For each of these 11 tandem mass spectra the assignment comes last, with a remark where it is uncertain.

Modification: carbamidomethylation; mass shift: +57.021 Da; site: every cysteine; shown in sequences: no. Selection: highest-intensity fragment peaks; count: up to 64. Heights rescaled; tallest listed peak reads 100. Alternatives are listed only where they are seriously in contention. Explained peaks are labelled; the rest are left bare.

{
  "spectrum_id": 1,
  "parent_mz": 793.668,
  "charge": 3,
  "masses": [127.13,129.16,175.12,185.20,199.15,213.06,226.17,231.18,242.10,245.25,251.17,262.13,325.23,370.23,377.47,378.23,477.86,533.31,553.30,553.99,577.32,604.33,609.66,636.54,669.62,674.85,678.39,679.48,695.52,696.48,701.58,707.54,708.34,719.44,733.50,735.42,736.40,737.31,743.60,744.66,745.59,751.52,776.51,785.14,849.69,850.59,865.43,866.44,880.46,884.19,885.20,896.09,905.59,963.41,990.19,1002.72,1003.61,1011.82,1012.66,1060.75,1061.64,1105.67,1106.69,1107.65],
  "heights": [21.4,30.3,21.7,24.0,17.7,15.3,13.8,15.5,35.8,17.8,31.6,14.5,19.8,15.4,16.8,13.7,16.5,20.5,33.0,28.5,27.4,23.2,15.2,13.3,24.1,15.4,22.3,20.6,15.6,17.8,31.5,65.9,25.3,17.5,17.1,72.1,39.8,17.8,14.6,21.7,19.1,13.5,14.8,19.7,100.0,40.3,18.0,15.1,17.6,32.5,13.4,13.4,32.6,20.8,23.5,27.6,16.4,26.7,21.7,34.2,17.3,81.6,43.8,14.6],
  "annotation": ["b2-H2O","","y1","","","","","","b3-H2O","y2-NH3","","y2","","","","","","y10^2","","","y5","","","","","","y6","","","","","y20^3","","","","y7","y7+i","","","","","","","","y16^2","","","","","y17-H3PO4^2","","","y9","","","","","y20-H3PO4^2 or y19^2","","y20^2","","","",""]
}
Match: GSDPGTS(ph)PPHLSTCGLGTGEESR, 65%; GSDPGTSPPHLS(ph)TCGLGTGEESR, 15%; GS(ph)DPGTSPPHLSTCGLGTGEESR, 10%; GSDPGTSPPHLST(ph)CGLGTGEESR, 5%

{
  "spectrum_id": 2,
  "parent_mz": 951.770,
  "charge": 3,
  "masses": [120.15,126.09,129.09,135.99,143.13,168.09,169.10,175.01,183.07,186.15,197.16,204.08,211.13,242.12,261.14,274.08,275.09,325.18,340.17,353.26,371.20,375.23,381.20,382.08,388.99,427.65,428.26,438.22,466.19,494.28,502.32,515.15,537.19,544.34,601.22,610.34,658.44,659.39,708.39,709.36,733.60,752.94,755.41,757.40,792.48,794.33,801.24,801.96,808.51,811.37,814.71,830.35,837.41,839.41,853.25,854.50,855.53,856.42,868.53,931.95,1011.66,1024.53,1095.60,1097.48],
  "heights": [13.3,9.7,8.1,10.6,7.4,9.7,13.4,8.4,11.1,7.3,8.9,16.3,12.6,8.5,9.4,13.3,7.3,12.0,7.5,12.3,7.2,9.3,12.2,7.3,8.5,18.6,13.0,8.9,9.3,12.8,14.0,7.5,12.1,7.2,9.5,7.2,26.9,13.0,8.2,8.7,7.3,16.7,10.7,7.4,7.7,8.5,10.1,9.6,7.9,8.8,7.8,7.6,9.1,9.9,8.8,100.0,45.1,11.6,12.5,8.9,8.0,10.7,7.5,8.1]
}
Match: no confident match

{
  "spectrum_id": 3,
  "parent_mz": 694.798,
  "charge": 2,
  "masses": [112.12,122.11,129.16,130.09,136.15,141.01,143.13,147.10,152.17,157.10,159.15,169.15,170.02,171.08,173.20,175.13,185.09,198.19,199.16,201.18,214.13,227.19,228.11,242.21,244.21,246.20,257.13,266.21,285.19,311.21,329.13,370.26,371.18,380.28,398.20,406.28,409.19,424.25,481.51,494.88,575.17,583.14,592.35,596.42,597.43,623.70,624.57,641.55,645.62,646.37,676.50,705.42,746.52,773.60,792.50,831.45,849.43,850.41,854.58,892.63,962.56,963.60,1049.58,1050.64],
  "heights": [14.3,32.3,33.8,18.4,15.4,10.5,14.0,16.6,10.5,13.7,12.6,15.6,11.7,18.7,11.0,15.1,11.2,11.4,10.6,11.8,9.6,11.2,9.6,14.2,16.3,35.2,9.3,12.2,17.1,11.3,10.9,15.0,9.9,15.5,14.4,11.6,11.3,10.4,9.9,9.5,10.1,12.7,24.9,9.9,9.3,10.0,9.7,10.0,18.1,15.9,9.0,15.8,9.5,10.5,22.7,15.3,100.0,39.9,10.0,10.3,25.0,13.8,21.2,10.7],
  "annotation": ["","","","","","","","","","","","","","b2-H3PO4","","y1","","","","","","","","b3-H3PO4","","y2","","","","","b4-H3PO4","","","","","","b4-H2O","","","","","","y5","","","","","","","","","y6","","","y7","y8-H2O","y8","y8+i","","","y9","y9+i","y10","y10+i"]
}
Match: TS(ph)ASIGSLCADAR, 70%; T(ph)SASIGSLCADAR, 30%

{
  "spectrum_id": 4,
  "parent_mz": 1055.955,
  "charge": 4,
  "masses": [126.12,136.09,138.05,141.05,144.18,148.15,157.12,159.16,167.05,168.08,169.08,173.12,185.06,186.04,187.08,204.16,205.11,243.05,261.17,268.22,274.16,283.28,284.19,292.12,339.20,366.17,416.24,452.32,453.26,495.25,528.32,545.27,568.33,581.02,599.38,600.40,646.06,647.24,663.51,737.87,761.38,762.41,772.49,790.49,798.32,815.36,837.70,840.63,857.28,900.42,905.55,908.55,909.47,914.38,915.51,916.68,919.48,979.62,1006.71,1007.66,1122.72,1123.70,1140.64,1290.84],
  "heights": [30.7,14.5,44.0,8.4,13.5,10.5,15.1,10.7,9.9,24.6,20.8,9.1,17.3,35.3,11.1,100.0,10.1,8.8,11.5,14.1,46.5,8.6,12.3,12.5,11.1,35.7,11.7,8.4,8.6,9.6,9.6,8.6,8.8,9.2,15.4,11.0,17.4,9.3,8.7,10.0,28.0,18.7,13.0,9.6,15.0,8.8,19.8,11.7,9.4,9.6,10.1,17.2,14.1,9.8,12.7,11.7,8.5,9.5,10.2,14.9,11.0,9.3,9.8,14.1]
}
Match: no peptide assigned

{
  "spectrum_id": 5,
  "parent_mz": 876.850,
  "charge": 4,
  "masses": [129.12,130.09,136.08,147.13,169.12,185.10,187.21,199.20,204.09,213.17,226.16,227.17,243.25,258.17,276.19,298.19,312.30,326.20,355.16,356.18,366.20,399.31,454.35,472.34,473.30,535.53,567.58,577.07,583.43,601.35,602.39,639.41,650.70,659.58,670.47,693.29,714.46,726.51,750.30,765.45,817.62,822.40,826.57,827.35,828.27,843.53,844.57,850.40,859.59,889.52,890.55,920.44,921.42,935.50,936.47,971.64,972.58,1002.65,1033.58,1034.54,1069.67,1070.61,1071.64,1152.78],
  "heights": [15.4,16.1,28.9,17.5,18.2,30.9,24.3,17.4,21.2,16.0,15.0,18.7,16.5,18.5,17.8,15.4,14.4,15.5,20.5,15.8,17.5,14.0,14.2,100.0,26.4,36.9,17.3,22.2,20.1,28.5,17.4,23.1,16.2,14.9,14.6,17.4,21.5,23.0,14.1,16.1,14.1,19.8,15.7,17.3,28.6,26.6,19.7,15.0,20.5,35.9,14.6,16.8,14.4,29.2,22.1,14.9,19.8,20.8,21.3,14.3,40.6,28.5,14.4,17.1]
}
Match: none found

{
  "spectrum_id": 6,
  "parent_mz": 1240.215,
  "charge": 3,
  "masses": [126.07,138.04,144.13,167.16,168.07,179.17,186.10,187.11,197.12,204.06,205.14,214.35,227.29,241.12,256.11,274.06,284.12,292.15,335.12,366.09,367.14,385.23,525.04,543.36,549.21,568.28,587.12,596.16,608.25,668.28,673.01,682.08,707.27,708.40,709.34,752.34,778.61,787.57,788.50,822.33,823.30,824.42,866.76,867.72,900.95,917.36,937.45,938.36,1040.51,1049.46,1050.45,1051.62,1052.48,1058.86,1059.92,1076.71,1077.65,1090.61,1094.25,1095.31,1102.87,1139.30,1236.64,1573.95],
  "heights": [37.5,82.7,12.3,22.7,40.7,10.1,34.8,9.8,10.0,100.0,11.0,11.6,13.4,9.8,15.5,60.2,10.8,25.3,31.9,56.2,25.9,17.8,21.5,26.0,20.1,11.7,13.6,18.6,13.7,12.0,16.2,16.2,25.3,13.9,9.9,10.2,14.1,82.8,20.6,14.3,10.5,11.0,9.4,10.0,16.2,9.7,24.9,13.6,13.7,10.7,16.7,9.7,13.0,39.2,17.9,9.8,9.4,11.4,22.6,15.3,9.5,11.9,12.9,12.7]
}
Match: unassigned

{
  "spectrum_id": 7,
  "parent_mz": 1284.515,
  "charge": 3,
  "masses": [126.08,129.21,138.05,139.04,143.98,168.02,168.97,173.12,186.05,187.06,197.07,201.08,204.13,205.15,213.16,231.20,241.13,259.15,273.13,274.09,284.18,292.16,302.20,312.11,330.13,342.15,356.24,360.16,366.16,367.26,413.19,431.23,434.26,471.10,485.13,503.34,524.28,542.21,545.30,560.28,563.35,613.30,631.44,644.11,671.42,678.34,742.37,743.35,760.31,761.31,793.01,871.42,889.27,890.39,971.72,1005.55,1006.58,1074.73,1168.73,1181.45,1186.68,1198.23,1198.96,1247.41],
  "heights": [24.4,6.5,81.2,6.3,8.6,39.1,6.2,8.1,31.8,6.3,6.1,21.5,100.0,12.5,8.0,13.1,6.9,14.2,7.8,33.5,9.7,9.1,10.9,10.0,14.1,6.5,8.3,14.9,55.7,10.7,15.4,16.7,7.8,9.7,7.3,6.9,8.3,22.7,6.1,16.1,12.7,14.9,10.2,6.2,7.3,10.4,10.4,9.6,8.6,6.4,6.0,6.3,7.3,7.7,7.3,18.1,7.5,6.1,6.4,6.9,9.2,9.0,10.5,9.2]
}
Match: no peptide assigned

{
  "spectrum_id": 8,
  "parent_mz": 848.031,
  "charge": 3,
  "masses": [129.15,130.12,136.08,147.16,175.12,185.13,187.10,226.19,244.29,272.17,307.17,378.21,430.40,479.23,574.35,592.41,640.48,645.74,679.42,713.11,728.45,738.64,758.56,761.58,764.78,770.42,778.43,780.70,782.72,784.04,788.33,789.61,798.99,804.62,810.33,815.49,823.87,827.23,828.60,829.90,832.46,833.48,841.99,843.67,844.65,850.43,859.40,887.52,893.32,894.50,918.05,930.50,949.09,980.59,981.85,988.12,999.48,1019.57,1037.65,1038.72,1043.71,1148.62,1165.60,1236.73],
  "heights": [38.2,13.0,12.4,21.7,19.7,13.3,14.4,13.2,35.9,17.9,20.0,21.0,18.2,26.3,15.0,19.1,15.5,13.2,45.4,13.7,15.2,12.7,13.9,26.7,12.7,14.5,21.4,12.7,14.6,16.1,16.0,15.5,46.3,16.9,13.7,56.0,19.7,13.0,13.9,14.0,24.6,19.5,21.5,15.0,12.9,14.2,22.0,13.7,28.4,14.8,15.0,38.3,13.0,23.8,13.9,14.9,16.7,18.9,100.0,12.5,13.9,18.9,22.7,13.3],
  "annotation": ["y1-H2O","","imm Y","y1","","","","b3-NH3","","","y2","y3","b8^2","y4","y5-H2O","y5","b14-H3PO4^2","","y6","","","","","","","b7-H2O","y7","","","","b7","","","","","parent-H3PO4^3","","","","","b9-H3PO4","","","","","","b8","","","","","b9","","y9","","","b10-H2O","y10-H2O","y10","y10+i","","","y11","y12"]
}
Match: KGGS(ph)YSQAASSDSAQGSDVSLTACK, 65%; KGGSYS(ph)QAASSDSAQGSDVSLTACK, 25%; KGGSY(ph)SQAASSDSAQGSDVSLTACK, 5%

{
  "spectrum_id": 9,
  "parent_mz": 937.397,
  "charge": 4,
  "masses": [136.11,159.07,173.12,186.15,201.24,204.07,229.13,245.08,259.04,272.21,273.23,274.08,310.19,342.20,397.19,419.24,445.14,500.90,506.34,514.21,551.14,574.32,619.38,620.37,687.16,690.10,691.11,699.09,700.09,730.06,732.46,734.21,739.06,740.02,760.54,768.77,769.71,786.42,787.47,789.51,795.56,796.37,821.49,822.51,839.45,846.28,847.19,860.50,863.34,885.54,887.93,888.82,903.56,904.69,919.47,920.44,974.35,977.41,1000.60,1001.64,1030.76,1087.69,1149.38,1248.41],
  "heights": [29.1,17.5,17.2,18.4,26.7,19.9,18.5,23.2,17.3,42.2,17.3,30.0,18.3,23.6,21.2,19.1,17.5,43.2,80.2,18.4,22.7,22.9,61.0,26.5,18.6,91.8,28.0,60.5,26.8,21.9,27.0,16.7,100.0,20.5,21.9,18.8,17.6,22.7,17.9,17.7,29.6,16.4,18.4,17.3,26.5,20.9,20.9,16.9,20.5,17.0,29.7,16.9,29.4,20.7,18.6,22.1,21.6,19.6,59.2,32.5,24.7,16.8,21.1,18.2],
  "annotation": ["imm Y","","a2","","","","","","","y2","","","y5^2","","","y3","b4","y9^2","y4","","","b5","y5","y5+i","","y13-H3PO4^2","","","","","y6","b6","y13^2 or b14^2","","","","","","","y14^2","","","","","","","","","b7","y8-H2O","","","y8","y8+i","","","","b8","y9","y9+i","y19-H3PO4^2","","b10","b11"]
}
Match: AEDEECENDGVGGNLLCSYGTPPDS(ph)PGNLLSFPR, 55%; AEDEECENDGVGGNLLCSYGT(ph)PPDSPGNLLSFPR, 35%

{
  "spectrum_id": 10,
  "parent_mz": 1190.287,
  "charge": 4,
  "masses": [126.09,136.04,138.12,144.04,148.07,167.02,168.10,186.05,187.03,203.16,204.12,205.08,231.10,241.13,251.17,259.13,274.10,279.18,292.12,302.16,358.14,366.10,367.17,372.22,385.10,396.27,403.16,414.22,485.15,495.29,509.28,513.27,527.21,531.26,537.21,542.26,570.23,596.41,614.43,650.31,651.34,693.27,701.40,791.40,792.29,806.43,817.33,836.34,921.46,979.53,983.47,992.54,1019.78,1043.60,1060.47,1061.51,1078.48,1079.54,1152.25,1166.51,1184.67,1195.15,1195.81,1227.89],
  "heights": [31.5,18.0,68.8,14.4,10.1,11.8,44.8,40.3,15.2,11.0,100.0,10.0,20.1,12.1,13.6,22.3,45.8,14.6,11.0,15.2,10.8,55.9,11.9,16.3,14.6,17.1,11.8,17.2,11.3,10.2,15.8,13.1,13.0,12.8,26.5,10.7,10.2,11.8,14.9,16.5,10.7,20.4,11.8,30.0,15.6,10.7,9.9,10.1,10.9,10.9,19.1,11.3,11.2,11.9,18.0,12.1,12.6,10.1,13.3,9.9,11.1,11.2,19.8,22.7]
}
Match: no confident match

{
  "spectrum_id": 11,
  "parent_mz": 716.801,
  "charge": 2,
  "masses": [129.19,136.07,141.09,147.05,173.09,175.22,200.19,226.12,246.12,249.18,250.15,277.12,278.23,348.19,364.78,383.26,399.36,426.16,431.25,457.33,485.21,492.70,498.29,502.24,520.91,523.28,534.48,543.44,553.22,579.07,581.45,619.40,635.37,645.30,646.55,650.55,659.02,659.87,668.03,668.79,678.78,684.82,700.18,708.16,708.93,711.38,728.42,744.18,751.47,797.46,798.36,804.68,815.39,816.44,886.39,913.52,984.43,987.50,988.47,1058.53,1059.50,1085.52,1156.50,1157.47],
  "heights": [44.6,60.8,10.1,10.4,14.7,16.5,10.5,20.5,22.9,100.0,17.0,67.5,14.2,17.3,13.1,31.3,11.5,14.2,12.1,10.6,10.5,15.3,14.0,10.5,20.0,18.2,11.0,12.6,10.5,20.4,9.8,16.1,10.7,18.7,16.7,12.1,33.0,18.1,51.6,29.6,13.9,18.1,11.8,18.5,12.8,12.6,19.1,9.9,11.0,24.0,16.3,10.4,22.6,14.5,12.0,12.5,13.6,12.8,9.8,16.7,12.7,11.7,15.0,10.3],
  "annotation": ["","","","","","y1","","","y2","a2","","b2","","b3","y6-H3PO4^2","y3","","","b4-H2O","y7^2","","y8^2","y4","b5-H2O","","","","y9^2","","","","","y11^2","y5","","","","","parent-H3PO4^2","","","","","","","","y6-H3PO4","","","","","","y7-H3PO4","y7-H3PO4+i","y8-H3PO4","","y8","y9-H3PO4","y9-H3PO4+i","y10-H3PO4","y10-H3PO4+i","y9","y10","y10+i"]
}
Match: YLATAST(ph)M(ox)DHAR, 85%; YLATAS(ph)TM(ox)DHAR, 10%
Cleavages seen: 10 of 11
Residues the ladder does not order: S6-T7

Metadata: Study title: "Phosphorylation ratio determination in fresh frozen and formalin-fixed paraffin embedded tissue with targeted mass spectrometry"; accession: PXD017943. Organism of origin: Homo sapiens. Instrument for these spectra: Orbitrap Fusion Lumos. The fragment scans are low resolution (about ±0.5 m/z).